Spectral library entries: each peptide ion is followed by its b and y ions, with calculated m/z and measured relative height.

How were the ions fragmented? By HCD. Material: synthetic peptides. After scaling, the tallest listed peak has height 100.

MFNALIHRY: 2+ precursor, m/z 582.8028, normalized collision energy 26
182.08 3 y1
279.12 35 b2
338.18 24 y2
351.21 2 y5^2
386.73 4 y6^2
393.16 36 b3
443.75 44 y7^2
464.20 33 b4
475.24 67 y3
492.27 29 b8^2
517.28 48 y8^2
577.28 21 b5
588.33 85 y4
690.36 8 b6
701.41 66 y5
772.45 44 y6
827.42 9 b7
886.49 100 y7
1033.56 18 y8

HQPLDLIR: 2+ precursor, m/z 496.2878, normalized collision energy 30
175.12 7 y1
266.12 38 b2
288.20 2 y2
401.29 11 y3
516.31 2 y4
629.40 2 y5
726.45 100 y6
854.51 12 y7

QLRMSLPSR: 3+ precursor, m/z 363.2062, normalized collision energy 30
175.12 29 y1
180.11 20 y3^2
242.15 4 b2
262.15 20 y2
359.20 100 y3
398.25 2 b3
423.73 6 y7^2
472.29 4 y4
480.28 9 y8^2
529.29 2 b4
559.32 7 y5
616.32 17 b5
690.36 3 y6
729.41 1 b6

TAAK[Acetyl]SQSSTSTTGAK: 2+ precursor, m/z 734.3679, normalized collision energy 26
147.11 4 y1
173.09 12 b2
218.15 2 y2
244.13 7 b3
275.17 7 y3
376.22 6 y4
414.23 33 b4
477.27 4 y5
501.27 8 b5
564.30 7 y6
612.81 27 y12^2
629.33 5 b6
648.33 35 y13^2
665.35 9 y7
683.84 4 y14^2
716.36 11 b7
752.38 20 y8
803.39 2 b8
839.41 40 y9
967.47 28 y10
1054.50 100 y11
1224.61 12 y12
1295.64 7 y13

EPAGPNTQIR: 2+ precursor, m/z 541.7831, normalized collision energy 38
175.12 42 y1
227.10 5 b2
288.20 24 y2
298.14 1 b3
364.71 46 y6^2
393.22 9 y7^2
416.26 27 y3
477.26 8 y9^2
517.31 59 y4
631.35 63 y5
728.40 100 y6
785.43 80 y7
856.46 90 y8
953.52 2 y9

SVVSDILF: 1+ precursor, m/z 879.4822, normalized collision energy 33
187.11 100 b2
279.17 18 y2
286.18 73 b3
373.21 13 b4
488.24 99 b5
601.32 31 b6
714.40 5 b7

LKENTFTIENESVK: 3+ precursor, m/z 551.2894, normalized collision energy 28
147.11 7 y1
242.19 4 b2
246.18 3 y2
293.66 3 b5^2
333.21 9 y3
367.20 5 b6^2
371.23 1 b3
409.72 13 y7^2
417.72 8 b7^2
462.26 6 y4
485.27 3 b4
576.30 35 y5
586.32 18 b5
705.34 100 y6
733.39 12 b6
769.89 4 y13^2
818.43 56 y7
834.44 27 b7
919.47 57 y8
947.52 5 b8